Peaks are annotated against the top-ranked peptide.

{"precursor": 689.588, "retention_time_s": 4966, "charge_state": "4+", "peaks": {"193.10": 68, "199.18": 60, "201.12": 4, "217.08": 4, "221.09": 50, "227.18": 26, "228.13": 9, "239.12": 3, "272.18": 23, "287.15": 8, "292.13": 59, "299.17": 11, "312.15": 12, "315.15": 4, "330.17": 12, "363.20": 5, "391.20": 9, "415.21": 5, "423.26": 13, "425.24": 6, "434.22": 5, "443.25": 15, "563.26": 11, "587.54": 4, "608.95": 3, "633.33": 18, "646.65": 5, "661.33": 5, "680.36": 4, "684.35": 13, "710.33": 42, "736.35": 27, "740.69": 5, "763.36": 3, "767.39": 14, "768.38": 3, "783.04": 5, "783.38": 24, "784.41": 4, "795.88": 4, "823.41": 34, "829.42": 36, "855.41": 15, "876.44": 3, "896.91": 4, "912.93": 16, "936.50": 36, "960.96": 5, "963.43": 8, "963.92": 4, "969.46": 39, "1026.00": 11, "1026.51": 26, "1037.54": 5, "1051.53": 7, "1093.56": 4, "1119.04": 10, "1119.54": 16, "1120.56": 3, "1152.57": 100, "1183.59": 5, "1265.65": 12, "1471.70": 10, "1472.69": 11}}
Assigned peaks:
423.26 → y3
680.36 → y6
767.39 → y7
1051.53 → y9
1471.70 → y13
736.35 → y13 2+
855.41 → y15 2+
912.93 → y16 2+
608.95 → y16 3+
969.46 → y17 2+
646.65 → y17 3+
1026.00 → y18 2+
1119.04 → y19 2+
221.09 → b2
292.13 → b3
391.20 → b4
795.88 → y14-H2O 2+
193.10 → a2
363.20 → a4
299.17 → internal AVQ
312.15 → internal LDT-H2O
330.17 → internal LDT
443.25 → internal ILDT
1119.54 → y19 2+ iso1
1472.69 → y13 iso1
Peptide candidates:
1. GYAVQWILDTHPHADHFSAADYLK (confidence 0.99)
Chemical formula: C128H179N33O36; Calculated mass: 2754.3190 Da; Backbone bonds with an ion: 13 of 23; From protein: Beta-lactamase domain protein (Pden_4706, A1BB73); Residues: 80-103; Taxon: Paracoccus denitrificans; Observed mass: 2754.323 Da

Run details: The sample was taken from Paracoccus denitrificans SD1. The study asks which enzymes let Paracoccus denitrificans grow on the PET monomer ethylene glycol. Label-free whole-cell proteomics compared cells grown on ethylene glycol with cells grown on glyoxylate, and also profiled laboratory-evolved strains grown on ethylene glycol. Recorded for this sample: material: cells. Digestion of the proteins employed trypsin. Data were collected with HCD fragmentation on Orbitrap Exploris 480.